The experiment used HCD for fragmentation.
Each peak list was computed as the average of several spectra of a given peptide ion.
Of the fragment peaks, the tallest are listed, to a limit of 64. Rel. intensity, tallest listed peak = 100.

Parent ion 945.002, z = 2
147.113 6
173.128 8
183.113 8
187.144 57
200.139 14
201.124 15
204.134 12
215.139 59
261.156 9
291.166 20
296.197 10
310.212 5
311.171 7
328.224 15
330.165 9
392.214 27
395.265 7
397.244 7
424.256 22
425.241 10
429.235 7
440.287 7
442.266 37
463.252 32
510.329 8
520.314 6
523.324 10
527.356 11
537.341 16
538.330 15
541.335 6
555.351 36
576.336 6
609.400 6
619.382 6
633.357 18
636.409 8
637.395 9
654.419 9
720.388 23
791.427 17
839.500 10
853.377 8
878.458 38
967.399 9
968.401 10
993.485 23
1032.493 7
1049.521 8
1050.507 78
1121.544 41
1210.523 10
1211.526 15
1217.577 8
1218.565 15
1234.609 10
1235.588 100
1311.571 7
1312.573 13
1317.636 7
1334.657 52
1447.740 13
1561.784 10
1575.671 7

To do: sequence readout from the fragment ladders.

Precursor: m/z 945.002; charge: 2+; neutral mass: 1887.989 Da.

y-ion series, C-terminus onward, starting at 19.018 (water plus a proton):
y1 147.113: +128.095 = K
y2 204.134: +57.021 = G
y3 291.166: +87.032 = S
y4 392.214: +101.048 = T
y5 463.252: +71.038 = A
y6 576.336: +113.084 = L/I
y7 633.357: +57.021 = G
y8 720.388: +87.031 = S
y9 791.427: +71.039 = A
y10 878.458: +87.031 = S
y11 993.485: +115.027 = possibly D
y12 1050.507: +57.022 = G
y13 1121.544: +71.037 = A
y14 1235.588: +114.044 = N
y15 1334.657: +99.069 = V
y16 1447.740: +113.083 = L/I
y17 1561.784: +114.044 = N
Delta mass, final y ion to intact peptide (MH+): 327.21 = a gap of unknown composition

b ladder as read from the N-terminus, with a proton (1.007) as the base:
b2 215.139: +214.132 = a gap that could be L/I + T
b3 328.224: +113.085 = L/I
b4 442.266: +114.042 = N
b5 555.351: +113.085 = L/I
b6 654.419: +99.068 = V
b8 839.500: +185.081 = a gap that could be A + N, or G + Q

Putting the steps together: (214.132 Da)LNLVNAG(115.027 Da)SASGLATSGK. This is not a full sequence. L is written for L/I.

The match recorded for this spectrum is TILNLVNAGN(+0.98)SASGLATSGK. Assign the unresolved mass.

TI accounts for the 214.132 gap (calc. 214.132).
N(+0.98) accounts for the 115.027 gap (calc. 115.027).
Total: 1887.990 Da calculated, 1887.989 Da from the precursor.

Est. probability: 99%
Assigned peaks: y(1) at 147.113, y(2) at 204.134, y(3) at 291.166, y(4) at 392.214, y(5) at 463.252, y(6) at 576.336, y(7) at 633.357, y(8) at 720.388, y(9) at 791.427, y(10) at 878.458, y(11) at 993.485, y(12) at 1050.507, y(13) at 1121.544, y(14) at 1235.588, y(15) at 1334.657, y(16) at 1447.740, y(17) at 1561.784, b(2) at 215.139, b(3) at 328.224, b(4) at 442.266, b(5) at 555.351, b(6) at 654.419, b(8) at 839.500, y(12)-H2O at 1032.493, y(14)-H2O at 1217.577, y(14)-NH3 at 1218.565, y(15)-NH3 at 1317.636, b(3)-H2O at 310.212, b(4)-H2O at 424.256, b(4)-NH3 at 425.241, b(5)-H2O at 537.341, b(6)-H2O at 636.409, b(6)-NH3 at 637.395, a(2) at 187.144, a(5) at 527.356, internal LNLV at 440.287